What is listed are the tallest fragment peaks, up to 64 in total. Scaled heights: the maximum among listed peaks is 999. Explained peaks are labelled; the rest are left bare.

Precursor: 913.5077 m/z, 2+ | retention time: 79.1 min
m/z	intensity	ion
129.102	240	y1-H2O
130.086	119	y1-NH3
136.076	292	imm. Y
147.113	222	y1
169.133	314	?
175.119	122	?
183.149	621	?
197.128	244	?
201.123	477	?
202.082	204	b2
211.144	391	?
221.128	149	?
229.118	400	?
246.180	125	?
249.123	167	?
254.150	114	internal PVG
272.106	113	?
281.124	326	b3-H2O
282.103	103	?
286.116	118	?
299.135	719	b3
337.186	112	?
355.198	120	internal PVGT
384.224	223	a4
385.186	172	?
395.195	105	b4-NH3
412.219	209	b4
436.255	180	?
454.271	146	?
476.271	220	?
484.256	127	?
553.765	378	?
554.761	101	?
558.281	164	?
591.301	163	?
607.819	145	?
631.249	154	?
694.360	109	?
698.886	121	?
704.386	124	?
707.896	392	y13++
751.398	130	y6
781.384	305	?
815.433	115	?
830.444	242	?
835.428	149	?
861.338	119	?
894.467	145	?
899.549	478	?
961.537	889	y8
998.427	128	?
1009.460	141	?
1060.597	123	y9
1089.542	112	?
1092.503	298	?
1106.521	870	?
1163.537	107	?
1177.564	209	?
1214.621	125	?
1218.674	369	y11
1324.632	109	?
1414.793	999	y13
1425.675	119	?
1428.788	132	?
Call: NSPIPVGTVPIYQALEK (0.99)
Formula: C84H136N20O25
Theoretical neutral mass: 1824.9985 Da
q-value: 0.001
From protein: ThiC-associated domain-containing protein (Esi_0223_0032, D7FRY4)
Location: 275-291
Protein's organism: Ectocarpus siliculosus
Precursor neutral mass: 1825.001 Da
Order taken from the database: N1-S2, P5-V6, G7-T8, P10-I11, Y12-E16

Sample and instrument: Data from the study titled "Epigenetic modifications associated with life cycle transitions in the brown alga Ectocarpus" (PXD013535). The sample derives from Ectocarpus siliculosus. Experimental condition: strain: Ec32; material: histones from isolated nuclei; extract: acid-extracted histones, SDS-PAGE gel band, protease digest. Proteolytic enzyme: trypsin. Instrument and fragmentation method: Q Exactive HF-X, HCD.